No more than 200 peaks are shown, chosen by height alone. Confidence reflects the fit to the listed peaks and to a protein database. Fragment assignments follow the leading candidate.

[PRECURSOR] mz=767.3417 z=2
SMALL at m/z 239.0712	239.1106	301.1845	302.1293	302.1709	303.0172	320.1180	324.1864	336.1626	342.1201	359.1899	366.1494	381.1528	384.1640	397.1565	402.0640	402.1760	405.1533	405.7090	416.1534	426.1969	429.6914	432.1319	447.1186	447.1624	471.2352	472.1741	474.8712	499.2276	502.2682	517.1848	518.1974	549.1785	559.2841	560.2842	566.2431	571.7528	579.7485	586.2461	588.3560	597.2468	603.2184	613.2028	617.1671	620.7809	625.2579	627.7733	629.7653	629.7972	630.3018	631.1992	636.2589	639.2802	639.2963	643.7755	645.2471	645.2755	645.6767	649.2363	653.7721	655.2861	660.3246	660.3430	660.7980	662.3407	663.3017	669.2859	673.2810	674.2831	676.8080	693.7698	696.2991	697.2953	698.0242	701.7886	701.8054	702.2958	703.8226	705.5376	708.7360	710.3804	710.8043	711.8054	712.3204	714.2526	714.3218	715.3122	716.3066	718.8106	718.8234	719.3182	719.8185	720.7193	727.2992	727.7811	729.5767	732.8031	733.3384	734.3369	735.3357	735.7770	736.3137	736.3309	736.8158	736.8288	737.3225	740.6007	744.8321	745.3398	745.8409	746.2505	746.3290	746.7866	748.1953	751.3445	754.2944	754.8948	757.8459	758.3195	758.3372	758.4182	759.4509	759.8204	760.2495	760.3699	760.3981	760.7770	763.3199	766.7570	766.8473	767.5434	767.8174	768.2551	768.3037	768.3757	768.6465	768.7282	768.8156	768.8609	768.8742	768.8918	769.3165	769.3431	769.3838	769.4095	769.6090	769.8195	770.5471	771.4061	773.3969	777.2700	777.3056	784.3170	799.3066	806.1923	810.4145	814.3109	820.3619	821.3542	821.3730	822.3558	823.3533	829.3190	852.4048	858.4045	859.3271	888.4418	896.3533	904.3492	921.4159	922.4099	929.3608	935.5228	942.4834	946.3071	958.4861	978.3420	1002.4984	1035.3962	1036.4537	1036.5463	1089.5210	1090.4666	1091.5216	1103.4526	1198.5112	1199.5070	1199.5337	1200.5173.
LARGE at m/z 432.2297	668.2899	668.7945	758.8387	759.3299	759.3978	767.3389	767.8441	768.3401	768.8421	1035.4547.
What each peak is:
precursor^2+ isotope 767.8441
precursor^2+ 767.3389
precursor^2+ 2nd isotope 768.3401
y10^2+ 668.2899
y10^2+ isotope 668.7945
y3 432.2297
y8 1035.4547
precursor-NH3^2+ 758.8387
y8 isotope 1036.4537
y9 1198.5112
y11^2+ isotope 719.3182
precursor-H2O^2+ 758.3372
b4 499.2276
y5 733.3384
y11^2+ 718.8106
y6 820.3619
b3 336.1626
y7 921.4159
y9 isotope 1199.5070
y11^2+ 2nd isotope 719.8185
b6-H2O 696.2991
b6 714.3218
y5 isotope 734.3369
y5-NH3 716.3066
b10-NH3^2+ 636.2589
y6-NH3^2+ 402.1760
b7-NH3 784.3170
y9 2nd isotope 1200.5173
y5-H2O 715.3122
y5 2nd isotope 735.3357
Putative IDs:
1. PTHYNTSWDWAR (near certain, 99%)
Modified residues: none | Formula: C70H92N20O20 | Mass error: -7.1 ppm | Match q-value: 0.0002

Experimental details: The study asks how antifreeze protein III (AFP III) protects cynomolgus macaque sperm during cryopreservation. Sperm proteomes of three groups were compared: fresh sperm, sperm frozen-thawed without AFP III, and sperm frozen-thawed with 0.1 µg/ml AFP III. The sample: organism: Macaca fascicularis; material: sperm. Peptides were generated by digestion with trypsin. Acquired on timsTOF Pro.